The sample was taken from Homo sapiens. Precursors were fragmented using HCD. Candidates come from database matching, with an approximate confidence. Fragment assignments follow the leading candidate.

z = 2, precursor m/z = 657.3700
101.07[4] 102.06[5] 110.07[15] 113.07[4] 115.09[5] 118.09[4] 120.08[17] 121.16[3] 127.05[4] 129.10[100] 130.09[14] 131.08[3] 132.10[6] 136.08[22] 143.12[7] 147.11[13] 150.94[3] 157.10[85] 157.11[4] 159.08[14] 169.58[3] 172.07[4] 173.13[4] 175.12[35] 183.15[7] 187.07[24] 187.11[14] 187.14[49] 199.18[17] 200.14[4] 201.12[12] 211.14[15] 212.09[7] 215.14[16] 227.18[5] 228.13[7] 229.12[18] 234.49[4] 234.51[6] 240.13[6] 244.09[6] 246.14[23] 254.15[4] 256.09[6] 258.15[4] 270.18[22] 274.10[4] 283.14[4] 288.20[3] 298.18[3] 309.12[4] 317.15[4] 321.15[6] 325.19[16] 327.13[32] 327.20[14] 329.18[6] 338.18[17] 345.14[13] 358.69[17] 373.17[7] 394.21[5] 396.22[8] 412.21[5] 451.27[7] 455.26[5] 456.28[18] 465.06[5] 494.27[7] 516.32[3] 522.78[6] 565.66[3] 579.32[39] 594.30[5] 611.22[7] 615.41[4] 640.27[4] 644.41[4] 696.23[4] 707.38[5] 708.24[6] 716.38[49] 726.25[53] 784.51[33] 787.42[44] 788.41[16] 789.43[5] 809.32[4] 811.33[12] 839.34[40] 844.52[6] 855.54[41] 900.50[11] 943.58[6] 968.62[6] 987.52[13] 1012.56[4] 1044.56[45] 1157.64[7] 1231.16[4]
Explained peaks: 175.12 is y1 +R, 338.18 is y2 +Y, 451.27 is y3 +I, 579.32 is y4 +Q, 716.38 is y5 +H, 358.69 is y5++, 787.42 is y6 +A, 394.21 is y6++, 900.50 is y7 +L, 494.27 is y8++ +S, 1044.56 is y9 +G, 522.78 is y9++, 1157.64 is y10 +L, 157.10 is b1 +(carb)-L, 270.18 is b2 +L, 327.20 is b3 +G, 157.11 is y1-H2O, 321.15 is y2-NH3, 396.22 is b4-H2O, 129.10 is a1, 173.13 is internal SL-CO, 201.12 is internal SL, 240.13 is internal LGS-H2O, 258.15 is internal LGS, 329.18 is internal GSLA, 101.07 is imm(Q), 110.07 is imm(H), 136.08 is imm(Y)
Assignment: (carb)-LLGSLAHQIYR [99%]
Mods: carbamylation on the N-terminus
Elemental formula: C59H96N18O16
Calculated mass: 1312.7252 Da
Error: +0.2 ppm
Protein: 3-hydroxyisobutyrate dehydrogenase, mitochondrial (HIBADH, P31937)
Order not shown by the fragments: none